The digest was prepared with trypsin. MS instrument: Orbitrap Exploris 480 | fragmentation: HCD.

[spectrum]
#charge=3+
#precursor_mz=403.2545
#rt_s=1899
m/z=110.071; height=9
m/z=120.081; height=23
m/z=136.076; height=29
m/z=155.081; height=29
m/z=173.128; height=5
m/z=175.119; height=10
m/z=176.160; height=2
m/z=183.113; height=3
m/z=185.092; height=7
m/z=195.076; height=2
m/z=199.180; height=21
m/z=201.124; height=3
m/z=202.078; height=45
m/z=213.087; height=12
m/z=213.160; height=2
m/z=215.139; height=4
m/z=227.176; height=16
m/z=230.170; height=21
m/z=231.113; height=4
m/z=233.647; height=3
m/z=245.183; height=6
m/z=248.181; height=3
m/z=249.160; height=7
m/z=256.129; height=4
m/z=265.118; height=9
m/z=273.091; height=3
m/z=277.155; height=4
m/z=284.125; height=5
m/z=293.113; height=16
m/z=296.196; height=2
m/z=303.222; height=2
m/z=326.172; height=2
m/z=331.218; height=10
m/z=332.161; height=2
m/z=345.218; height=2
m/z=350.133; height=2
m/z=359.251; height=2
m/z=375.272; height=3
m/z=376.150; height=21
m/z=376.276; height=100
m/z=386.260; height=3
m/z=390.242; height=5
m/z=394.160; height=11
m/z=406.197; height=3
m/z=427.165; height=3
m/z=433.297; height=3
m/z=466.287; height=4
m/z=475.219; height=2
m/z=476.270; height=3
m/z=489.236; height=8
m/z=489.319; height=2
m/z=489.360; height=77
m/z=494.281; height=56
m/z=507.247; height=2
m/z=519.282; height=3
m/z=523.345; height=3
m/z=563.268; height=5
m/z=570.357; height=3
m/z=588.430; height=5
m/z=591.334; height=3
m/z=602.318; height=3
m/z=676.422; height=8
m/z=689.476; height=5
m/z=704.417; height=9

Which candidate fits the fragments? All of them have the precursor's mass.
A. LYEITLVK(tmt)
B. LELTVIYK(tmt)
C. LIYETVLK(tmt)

C, that is, LIYETVLK(tmt). Matched b and y ion counts: 6 for A, 1 for B and 8 for C.

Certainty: high, 99%
Peak labels:
m/z 136.076: imm. Y
m/z 199.180: a2
m/z 227.176: b2
m/z 230.170: tag ion
m/z 245.183: y2 2+
m/z 359.251: y1-NH3
m/z 376.150: int. YET-H2O
m/z 376.276: y1
m/z 390.242: b3
m/z 394.160: int. YET
m/z 406.197: int. IYE
m/z 489.360: y2
m/z 507.247: int. IYET
m/z 519.282: b4
m/z 588.430: y3
m/z 602.318: b5-H2O
m/z 689.476: y4